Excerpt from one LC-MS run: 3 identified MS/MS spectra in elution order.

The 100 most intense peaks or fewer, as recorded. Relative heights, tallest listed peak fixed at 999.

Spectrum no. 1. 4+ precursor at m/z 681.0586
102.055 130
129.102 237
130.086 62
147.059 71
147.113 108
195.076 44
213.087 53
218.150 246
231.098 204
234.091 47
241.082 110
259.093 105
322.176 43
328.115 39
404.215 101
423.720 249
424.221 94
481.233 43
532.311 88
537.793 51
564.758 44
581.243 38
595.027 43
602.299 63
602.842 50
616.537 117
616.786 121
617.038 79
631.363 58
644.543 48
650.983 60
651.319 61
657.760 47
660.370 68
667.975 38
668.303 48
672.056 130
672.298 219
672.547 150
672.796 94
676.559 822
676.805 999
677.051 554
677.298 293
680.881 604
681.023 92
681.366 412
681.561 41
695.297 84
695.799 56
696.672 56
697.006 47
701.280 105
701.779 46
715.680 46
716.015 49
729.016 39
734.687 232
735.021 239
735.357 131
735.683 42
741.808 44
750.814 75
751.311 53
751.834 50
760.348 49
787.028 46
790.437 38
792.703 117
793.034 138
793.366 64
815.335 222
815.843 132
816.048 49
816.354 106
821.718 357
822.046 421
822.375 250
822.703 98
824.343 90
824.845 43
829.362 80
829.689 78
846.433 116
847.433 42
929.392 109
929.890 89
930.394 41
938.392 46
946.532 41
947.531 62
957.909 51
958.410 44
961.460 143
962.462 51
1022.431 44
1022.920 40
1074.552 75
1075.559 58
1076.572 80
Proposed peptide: EESC[+71.0371]GGHFREESVELDGEQKGEAK 90%
Assignments:
m/z 102.055: a1
m/z 129.102: y1-H2O
m/z 130.086: y1-NH3
m/z 147.113: y1
m/z 218.150: y2
m/z 231.098: a2
m/z 241.082: b2-H2O
m/z 259.093: b2
m/z 322.176: y6-NH3++
m/z 328.115: b3-H2O
m/z 404.215: y4
m/z 423.720: y8++
m/z 424.221: y8++ 13C
m/z 481.233: y9++
m/z 532.311: y5
m/z 602.299: y11++
m/z 616.537: y22++++
m/z 616.786: y22++++ 13C
m/z 617.038: y22++++ 13C2
m/z 650.983: y17+++
m/z 651.319: y17+++ 13C
m/z 657.760: b11-H2O++
m/z 660.370: y6
m/z 676.559: precursor-H2O++++
m/z 676.805: precursor-NH3++++
m/z 677.051: precursor-NH3++++ 13C
m/z 677.298: precursor-NH3++++ 13C2
m/z 696.672: y18+++
m/z 697.006: y18+++ 13C
m/z 701.280: b12-H2O++
m/z 701.779: b12-H2O++ 13C
m/z 715.680: y19+++
m/z 716.015: y19+++ 13C
m/z 734.687: y20+++
m/z 735.021: y20+++ 13C
m/z 735.357: y20+++ 13C2
m/z 750.814: b13-H2O++
m/z 751.311: b13-H2O++ 13C
m/z 792.703: y21+++
m/z 793.034: y21+++ 13C
m/z 793.366: y21+++ 13C2
m/z 815.335: b14-H2O++
m/z 815.843: b14-H2O++ 13C
m/z 821.718: y22+++
m/z 822.046: y22+++ 13C
m/z 822.375: y22+++ 13C2
m/z 822.703: y22+++ 13C3
m/z 824.343: b14++
m/z 824.845: b14++ 13C
m/z 846.433: y8
m/z 847.433: y8 13C
m/z 929.392: b16-H2O++
m/z 929.890: b16-H2O++ 13C
m/z 930.394: b16-H2O++ 13C2
m/z 938.392: b16++
m/z 957.909: b17-H2O++
m/z 958.410: b17-H2O++ 13C
m/z 961.460: y9
m/z 962.462: y9 13C
m/z 1022.431: b18-H2O++
m/z 1074.552: y10
m/z 1075.559: y10 13C

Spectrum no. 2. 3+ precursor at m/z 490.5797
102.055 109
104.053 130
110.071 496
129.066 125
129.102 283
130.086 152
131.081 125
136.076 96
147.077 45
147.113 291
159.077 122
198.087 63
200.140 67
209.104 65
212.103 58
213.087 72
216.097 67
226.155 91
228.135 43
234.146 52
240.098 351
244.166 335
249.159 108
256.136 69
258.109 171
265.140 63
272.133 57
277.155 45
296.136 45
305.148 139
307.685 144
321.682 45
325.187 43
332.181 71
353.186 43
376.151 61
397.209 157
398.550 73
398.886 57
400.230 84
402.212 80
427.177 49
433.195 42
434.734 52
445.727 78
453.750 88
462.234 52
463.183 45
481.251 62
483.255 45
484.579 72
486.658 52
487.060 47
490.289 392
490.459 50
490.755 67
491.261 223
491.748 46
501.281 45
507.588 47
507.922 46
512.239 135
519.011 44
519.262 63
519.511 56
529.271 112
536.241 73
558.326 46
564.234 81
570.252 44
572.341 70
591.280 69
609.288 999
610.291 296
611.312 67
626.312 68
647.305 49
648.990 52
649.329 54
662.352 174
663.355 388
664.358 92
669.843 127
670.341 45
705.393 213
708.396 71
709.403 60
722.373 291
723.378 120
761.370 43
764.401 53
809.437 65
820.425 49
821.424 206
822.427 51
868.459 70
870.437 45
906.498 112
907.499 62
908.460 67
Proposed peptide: MSHAHPTFTEAIK 99%
Assignments:
m/z 102.055: Imm-E
m/z 104.053: Imm-M
m/z 110.071: Imm-H
m/z 129.102: y1-H2O
m/z 130.086: y1-NH3
m/z 147.113: y1
m/z 427.177: b4
m/z 453.750: y8++
m/z 484.579: precursor-H2O+++
m/z 536.241: a5
m/z 564.234: b5
m/z 570.252: b10++
m/z 669.843: y12++
m/z 670.341: y12++ 13C
m/z 708.396: y6
m/z 709.403: y6 13C
m/z 809.437: y7
m/z 906.498: y8
m/z 907.499: y8 13C
Probable co-eluting peptide: EQLPDYSK, 2+, precursor 490.24. Ions: y2 234.146, b2 258.109, y3 397.209, y4 512.239, y5 609.288, y6 722.373

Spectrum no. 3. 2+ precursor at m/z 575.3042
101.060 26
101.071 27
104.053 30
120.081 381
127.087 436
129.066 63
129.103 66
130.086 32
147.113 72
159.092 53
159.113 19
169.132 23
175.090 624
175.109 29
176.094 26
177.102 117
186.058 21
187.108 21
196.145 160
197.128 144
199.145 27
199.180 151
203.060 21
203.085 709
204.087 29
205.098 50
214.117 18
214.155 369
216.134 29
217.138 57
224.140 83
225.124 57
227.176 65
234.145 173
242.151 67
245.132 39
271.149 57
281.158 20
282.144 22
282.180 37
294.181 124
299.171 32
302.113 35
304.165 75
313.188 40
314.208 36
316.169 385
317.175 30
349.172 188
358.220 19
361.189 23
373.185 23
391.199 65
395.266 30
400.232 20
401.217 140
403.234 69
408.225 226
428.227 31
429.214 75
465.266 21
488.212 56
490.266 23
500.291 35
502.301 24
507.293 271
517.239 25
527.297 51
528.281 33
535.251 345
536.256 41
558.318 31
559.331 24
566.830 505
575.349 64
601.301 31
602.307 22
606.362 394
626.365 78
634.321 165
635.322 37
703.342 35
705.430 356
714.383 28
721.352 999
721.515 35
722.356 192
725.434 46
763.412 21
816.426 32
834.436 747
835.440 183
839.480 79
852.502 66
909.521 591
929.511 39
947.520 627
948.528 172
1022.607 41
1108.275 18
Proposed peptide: AMLLSVWDSK 99%
Assignments:
m/z 104.053: Imm-M
m/z 129.103: y1-H2O
m/z 130.086: y1-NH3
m/z 147.113: y1
m/z 159.092: Imm-W
m/z 159.113: int SV-CO
m/z 175.090: a2
m/z 176.094: a2 13C
m/z 187.108: int SV
m/z 199.180: int LL-CO
m/z 203.085: b2
m/z 204.087: b2 13C
m/z 216.134: y2-H2O
m/z 217.138: int ML-CO
m/z 227.176: int LL
m/z 234.145: y2
m/z 245.132: int ML
m/z 302.113: int WD
m/z 314.208: int LLS
m/z 316.169: b3
m/z 317.175: b3 13C
m/z 349.172: y3
m/z 373.185: int SVW
m/z 488.212: int SVWD
m/z 517.239: y4-H2O
m/z 535.251: y4
m/z 536.256: y4 13C
m/z 634.321: y5
m/z 635.322: y5 13C
m/z 703.342: y6-H2O
m/z 721.352: y6
m/z 722.356: y6 13C
m/z 816.426: y7-H2O
m/z 834.436: y7
m/z 835.440: y7 13C
m/z 929.511: y8-H2O
m/z 947.520: y8
m/z 948.528: y8 13C
Probable co-eluting peptide: QIGFVVVNFK, 2+, precursor 575.84. Ions: b2 242.151, y2 294.181, b3 299.171, y3 408.225, y4 507.293, y5 606.362, y6 705.430, y7 852.502, y8 909.521, y9 1022.607

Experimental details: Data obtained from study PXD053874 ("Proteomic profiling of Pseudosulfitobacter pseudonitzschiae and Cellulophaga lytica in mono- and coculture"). The study covers Cellulophaga lytica and Pseudosulfitobacter pseudonitzschiae. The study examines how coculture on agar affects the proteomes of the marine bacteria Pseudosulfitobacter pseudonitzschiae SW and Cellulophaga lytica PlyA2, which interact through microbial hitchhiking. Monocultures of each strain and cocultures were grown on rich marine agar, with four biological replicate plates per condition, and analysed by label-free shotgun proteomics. Conditions of this sample: material: cells from agar colonies; medium: RMAR agar (1.2% agar). The proteins underwent trypsin digestion. The peptide ions were fragmented by HCD; the mass spectrometer was Orbitrap Exploris 480.